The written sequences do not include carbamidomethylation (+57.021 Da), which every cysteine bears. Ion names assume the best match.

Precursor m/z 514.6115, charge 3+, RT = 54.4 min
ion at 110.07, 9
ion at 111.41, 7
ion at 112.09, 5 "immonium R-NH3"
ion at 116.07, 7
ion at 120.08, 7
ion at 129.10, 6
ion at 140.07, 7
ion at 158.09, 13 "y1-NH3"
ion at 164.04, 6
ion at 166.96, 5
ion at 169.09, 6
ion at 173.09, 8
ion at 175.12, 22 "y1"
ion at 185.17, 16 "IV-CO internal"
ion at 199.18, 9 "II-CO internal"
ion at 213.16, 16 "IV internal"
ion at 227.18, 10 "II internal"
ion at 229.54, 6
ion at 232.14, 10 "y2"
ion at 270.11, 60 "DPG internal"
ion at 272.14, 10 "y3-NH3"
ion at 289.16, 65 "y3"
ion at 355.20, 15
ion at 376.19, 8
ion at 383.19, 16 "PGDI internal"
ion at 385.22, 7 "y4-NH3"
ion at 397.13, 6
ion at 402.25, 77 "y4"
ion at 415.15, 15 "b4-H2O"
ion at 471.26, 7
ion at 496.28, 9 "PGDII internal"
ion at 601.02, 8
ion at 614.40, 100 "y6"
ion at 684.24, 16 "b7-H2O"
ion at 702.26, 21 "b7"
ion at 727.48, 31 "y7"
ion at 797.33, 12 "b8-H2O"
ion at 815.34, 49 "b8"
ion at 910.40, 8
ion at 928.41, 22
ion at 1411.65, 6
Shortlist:
* ETSDPGDIIVLLGGR [confident, 99%]
PTMs: none
Formula: C66H112N18O24
Theoretical neutral mass: 1540.8097 Da
Bond coverage: 7 of 14
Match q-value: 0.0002
Source protein: Phosphoribosylformylglycinamidine synthase (ANACAC_00434, B0MA60)
Protein positions: 438-452
Order not shown by the fragments: E1-D7, V10-L11

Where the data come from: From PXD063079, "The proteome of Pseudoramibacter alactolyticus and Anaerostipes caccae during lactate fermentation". Species listed for the study: Anaerostipes caccae and Pseudoramibacter alactolyticus. Protein digestion was performed with trypsin. Data were collected with HCD fragmentation on Q Exactive.